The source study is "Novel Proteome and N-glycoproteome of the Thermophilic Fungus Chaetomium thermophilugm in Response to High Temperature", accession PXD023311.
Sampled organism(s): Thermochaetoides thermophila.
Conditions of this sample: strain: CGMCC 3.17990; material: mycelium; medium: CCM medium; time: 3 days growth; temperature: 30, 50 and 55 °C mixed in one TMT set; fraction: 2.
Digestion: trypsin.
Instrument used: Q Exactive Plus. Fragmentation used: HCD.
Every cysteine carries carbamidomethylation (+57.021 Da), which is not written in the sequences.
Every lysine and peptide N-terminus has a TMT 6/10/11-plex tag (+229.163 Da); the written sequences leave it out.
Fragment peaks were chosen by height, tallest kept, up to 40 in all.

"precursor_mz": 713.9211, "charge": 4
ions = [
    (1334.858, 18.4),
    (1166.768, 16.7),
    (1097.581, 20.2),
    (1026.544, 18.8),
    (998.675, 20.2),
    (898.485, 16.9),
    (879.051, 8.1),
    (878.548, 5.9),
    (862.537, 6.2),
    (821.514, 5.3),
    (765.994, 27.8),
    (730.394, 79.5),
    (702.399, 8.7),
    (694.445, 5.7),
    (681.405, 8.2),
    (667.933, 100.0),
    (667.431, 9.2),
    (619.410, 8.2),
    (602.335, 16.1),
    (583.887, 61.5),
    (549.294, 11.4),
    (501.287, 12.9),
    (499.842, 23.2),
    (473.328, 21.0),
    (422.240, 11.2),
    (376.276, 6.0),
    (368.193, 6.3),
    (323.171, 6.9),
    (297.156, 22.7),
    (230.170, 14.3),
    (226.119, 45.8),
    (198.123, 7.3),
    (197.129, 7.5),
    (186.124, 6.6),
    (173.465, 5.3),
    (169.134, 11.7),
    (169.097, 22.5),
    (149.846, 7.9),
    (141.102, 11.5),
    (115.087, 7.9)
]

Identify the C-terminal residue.
Lysine, written K.

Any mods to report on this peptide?
None to report.

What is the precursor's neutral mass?
Take the m/z, subtract 1.00728, multiply what remains by 4, and you get 2851.655 Da.

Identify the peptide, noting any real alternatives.
EAATQPAQAPQPVPAPAPAKPK
Certainty: very strong, 99%

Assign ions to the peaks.
141.102 PA-CO internal, 169.097 PA internal, 169.134 PV-CO internal, 197.129 PV internal, 198.123 QP-CO internal, 226.119 QP internal, 230.170 whole tag, 297.156 QPA internal, 323.171 PQP internal, 368.193 PAQA internal, 376.276 y1, 422.240 PQPV internal, 473.328 y2, 499.842 y5 2+, 501.287 b3, 583.887 y7 2+, 602.335 b4, 619.410 y8 2+, 667.933 y9 2+, 694.445 PAPAK internal, 702.399 a5, 730.394 b5, 765.994 y11 2+, 821.514 y12-NH3 2+, 878.548 y13 2+, 879.051 y13 2+ 13C, 898.485 b7, 998.675 y5, 1026.544 b8, 1097.581 b9, 1166.768 y7, 1334.858 y9

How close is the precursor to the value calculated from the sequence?
The mass error is +0.9 ppm, as the calculated m/z is 713.9205.